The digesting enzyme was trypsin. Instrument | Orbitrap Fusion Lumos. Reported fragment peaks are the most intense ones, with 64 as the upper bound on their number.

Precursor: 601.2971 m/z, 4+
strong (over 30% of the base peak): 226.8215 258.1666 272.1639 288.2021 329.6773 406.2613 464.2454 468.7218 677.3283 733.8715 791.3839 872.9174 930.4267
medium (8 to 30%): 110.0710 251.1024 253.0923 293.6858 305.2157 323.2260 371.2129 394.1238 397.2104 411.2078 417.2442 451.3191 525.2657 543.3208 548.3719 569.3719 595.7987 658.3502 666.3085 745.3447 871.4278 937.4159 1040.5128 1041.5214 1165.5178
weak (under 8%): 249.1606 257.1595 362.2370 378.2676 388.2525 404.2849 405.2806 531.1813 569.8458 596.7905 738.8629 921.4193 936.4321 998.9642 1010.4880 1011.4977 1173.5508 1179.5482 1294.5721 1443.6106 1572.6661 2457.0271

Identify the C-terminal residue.
R = arginine.

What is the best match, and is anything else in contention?
[TMTpro]-THDYDLYYRPNQDELR
ID confidence: 99%

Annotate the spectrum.
b3++ at 329.6773; b5++ at 468.7218; y12++ at 791.3839; b1 at 406.2613; y11++ at 733.8715; y13++ at 872.9174; y10++ at 677.3283; b2++ at 272.1639; y2 at 288.2021; y14++ at 930.4267; y7 at 871.4278; imm. H at 110.0710; y3 at 417.2442; y9++ at 595.7987; b6++ at 525.2657; b2 at 543.3208; int. DYD at 394.1238; y15+++ at 666.3085; whole tag at 305.2157; b3 at 658.3502; b4++ at 411.2078; int. HD at 253.0923; a1 at 378.2676; y15++ at 998.9642; b5 at 936.4321; y14-H2O++ at 921.4193; int. HDYD at 531.1813; precursor-H2O++++ at 596.7905

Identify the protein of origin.
Methyltransferase-related protein (Bd1311, Q6MNE7), residues 110 to 125.

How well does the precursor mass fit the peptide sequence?
m/z (calc) = 601.2979; error = -1.3 ppm.

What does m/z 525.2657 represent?
The identity of the m/z 525.2657 peak is b6++: the first 6 residues (THDYDL), charge 2+.